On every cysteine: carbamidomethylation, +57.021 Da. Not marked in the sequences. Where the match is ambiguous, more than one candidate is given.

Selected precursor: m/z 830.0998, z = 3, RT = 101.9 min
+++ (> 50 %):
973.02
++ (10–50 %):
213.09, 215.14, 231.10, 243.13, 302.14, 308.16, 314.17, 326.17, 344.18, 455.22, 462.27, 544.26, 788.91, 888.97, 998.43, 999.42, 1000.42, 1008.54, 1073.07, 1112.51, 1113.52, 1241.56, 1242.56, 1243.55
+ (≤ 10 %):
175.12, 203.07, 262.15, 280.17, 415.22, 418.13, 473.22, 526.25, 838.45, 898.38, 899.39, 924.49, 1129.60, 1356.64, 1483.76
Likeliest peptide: ETLEAPATVVTTGSSLTRPDISSR (90%)
Elemental formula: C104H178N30O40
Calculated mass: 2487.2817 Da
Matched intensity: 62%
Cleavages seen: 11 of 23
Protein's organism: Rattus norvegicus
Order not fixed by the main ion series: E1-T2, V10-D20, I21-S22
Peaks accounted for: y1 175.12 | y2 262.15 | y4 462.27 | y15 2+ 788.91 | y16 2+ 838.45 | y17 2+ 888.97 | y18 2+ 924.49 | y19 2+ 973.02 | y20 2+ 1008.54 | y21 2+ 1073.07 | y22 2+ 1129.60 | b2 231.10 | b3 344.18 | b4 473.22 | b5 544.26 | b2-H2O 213.09 | b3-H2O 326.17 | b4-H2O 455.22 | b5-H2O 526.25 | internal TL 215.14 | internal LE 243.13 | internal LEA 314.17 | internal TLEA 415.22

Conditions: Sample origin: Rattus norvegicus. Recorded for this sample: strain: Sprague-Dawley; material: liver; treatment: none (standard diet alone); dose: 0 mg/kg body weight; medium: standard diet; time: 12 weeks. Protease for the digest: trypsin. Setup: Q Exactive, HCD.